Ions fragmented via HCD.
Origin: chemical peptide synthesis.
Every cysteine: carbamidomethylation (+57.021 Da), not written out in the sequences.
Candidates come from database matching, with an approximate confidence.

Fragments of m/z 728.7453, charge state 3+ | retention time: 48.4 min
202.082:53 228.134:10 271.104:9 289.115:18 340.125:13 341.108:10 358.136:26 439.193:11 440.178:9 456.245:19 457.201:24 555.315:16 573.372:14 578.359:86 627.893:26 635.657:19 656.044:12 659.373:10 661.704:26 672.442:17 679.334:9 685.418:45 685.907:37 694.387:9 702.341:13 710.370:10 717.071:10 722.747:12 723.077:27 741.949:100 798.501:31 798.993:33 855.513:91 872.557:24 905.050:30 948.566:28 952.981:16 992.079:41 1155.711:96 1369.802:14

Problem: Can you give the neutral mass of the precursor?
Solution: Evaluating 3 × (m/z − 1.00728) gives 2183.214 Da.

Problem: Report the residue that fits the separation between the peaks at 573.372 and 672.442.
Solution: For a gap of 99.070, the match is valine (V), with residue mass 99.068.

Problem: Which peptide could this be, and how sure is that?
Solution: {"SNSSVNLLDVPSVSIVALNKK": 0.99}

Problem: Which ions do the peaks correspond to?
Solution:
m/z 202.08: b2
m/z 228.13: internal-NL
m/z 271.10: b3-H2O
m/z 289.12: b3
m/z 358.14: b4-H2O
m/z 456.25: internal-NLLD
m/z 457.20: b5-H2O
m/z 573.37: y5
m/z 578.36: y11++
m/z 627.89: y12++
m/z 672.44: y6
m/z 702.34: b7
m/z 722.75: p-H2O+++
m/z 723.08: p-NH3+++
m/z 741.95: y14++
m/z 855.51: y16++
m/z 872.56: y8
m/z 905.05: y17++
m/z 948.57: y18++
m/z 992.08: y19++
m/z 1155.71: y11
m/z 1369.80: y13

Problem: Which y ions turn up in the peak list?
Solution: y5, y6, y8, y11, y12, y13, y14, y16, y17, y18 and y19.

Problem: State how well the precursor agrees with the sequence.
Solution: Referenced to the computed m/z of 728.7460, the error is -0.9 ppm.

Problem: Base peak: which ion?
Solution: m/z 741.949, ion y14++, the last 14 residues (LDVPSVSIVALNKK), charge 2+.

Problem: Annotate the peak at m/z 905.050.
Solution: The peak at m/z 905.050 is y17++: the last 17 residues (VNLLDVPSVSIVALNKK), charge 2+.